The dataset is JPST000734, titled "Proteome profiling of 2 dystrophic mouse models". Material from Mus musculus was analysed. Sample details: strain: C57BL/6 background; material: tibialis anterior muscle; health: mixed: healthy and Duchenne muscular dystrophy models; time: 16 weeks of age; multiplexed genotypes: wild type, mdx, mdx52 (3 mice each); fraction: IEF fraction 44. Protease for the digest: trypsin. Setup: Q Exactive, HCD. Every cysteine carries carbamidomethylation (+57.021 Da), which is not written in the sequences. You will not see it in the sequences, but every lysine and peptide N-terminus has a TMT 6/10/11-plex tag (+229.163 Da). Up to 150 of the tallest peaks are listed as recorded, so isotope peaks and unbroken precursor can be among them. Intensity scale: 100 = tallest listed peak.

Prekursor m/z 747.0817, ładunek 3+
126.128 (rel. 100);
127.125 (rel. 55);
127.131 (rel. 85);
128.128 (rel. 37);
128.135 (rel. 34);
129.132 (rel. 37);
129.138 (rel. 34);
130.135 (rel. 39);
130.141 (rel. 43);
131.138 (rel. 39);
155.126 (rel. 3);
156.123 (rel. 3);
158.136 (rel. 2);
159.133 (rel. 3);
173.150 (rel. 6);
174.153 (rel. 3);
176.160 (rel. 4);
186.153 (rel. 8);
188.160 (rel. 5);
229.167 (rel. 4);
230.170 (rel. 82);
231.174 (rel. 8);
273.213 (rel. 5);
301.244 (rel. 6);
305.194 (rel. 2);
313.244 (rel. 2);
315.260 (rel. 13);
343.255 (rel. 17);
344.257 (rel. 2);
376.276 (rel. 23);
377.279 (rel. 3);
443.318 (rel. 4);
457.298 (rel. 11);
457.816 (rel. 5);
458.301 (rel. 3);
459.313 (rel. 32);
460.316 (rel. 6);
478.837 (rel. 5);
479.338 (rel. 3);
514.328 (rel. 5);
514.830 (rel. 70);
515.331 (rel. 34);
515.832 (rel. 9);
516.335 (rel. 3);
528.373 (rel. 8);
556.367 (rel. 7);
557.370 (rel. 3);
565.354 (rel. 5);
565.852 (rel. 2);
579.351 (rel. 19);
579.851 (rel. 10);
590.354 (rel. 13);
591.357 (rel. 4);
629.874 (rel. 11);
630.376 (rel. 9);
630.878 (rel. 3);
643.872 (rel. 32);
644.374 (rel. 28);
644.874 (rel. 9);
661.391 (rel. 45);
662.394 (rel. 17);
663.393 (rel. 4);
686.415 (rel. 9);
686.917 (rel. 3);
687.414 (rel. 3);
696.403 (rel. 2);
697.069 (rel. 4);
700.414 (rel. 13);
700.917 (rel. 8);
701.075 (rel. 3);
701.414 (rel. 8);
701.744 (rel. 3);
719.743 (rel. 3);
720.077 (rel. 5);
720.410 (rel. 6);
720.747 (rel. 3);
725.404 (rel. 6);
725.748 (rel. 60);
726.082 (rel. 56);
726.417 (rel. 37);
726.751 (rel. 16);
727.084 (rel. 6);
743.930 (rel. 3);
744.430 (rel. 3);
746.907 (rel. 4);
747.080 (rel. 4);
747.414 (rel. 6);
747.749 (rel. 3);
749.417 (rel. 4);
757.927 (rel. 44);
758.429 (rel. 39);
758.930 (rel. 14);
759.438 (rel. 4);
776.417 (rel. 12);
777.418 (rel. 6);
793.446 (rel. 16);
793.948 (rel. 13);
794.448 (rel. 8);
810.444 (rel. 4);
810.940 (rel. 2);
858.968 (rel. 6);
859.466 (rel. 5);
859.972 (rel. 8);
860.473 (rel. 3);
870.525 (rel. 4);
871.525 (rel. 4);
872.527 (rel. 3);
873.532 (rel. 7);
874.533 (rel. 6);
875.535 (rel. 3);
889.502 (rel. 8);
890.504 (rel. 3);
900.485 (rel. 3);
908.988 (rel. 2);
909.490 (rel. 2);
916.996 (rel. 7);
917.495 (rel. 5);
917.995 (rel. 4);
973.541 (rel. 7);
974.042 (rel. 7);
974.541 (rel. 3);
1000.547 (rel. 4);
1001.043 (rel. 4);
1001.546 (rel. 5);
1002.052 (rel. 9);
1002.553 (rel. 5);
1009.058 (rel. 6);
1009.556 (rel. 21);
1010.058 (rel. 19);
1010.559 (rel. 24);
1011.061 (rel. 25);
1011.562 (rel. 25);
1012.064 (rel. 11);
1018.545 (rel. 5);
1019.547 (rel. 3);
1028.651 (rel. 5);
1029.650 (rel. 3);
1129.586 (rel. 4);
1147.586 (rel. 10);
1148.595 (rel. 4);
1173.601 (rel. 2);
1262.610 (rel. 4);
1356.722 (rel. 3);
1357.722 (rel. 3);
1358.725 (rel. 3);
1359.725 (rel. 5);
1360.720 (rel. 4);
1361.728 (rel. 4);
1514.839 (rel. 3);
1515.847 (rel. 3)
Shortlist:
- LNVKN[Deamidated]EELDAMM[Oxidation]K (prob. 98%)
Elemental formula: C88[13C]12H170N19[15N]3O30S2; Error: +1.1 ppm; Bond coverage: 11 of 12; Residues whose order the peaks leave open: K4-N5
What each peak is: 376.276 = y(1); 343.255 = b(1); 457.298 = b(2); 556.367 = b(3); 1028.651 = b(5); 514.830 = b(5)²⁺; 579.351 = b(6)²⁺; 643.872 = b(7)²⁺; 700.414 = b(8)²⁺; 1514.839 = b(9); 757.927 = b(9)²⁺; 793.446 = b(10)²⁺; 858.968 = b(11)²⁺; 459.313 = y(2)-CH4SO; 590.354 = y(3)-CH4SO; 661.391 = y(4)-CH4SO; 776.417 = y(5)-CH4SO; 889.502 = y(6)-CH4SO; 1018.545 = y(7)-CH4SO; 1147.586 = y(8)-CH4SO; 1262.610 = y(9)-CH4SO; 749.417 = b(9)-NH3²⁺; 315.260 = a(1); 528.373 = a(3); 725.748 = p-CH4SO³⁺; 747.080 = p³⁺; 230.170 = cleaved tag; 126.128 = reporter ion; 127.125 = reporter ion; 127.131 = reporter ion; 128.128 = reporter ion; 128.135 = reporter ion; 129.132 = reporter ion; 129.138 = reporter ion; 130.135 = reporter ion; 130.141 = reporter ion; 131.138 = reporter ion; 231.174 = cleaved tag 13C; 344.257 = b(1) 13C; 377.279 = y(1) 13C; 458.301 = b(2) 13C; 460.316 = y(2)-CH4SO 13C; 515.331 = b(5)²⁺ 13C; 515.832 = b(5)²⁺ 13C2; 516.335 = b(5)²⁺ 13C3; 557.370 = b(3) 13C; 579.851 = b(6)²⁺ 13C; 591.357 = y(3)-CH4SO 13C; 644.374 = b(7)²⁺ 13C; 644.874 = b(7)²⁺ 13C2; 662.394 = y(4)-CH4SO 13C; 663.393 = y(4)-CH4SO 13C2; 700.917 = b(8)²⁺ 13C; 701.414 = b(8)²⁺ 13C2; 726.082 = p-CH4SO³⁺ 13C; 726.417 = p-CH4SO³⁺ 13C2; 726.751 = p-CH4SO³⁺ 13C3; 747.414 = p³⁺ 13C; 747.749 = p³⁺ 13C2; 758.429 = b(9)²⁺ 13C; 758.930 = b(9)²⁺ 13C2; 759.438 = b(9)²⁺ 13C3; 777.418 = y(5)-CH4SO 13C; 793.948 = b(10)²⁺ 13C; 794.448 = b(10)²⁺ 13C2; 859.466 = b(11)²⁺ 13C; 859.972 = b(11)²⁺ 13C2; 860.473 = b(11)²⁺ 13C3; 890.504 = y(6)-CH4SO 13C; 1019.547 = y(7)-CH4SO 13C; 1029.650 = b(5) 13C; 1148.595 = y(8)-CH4SO 13C; 1515.847 = b(9) 13C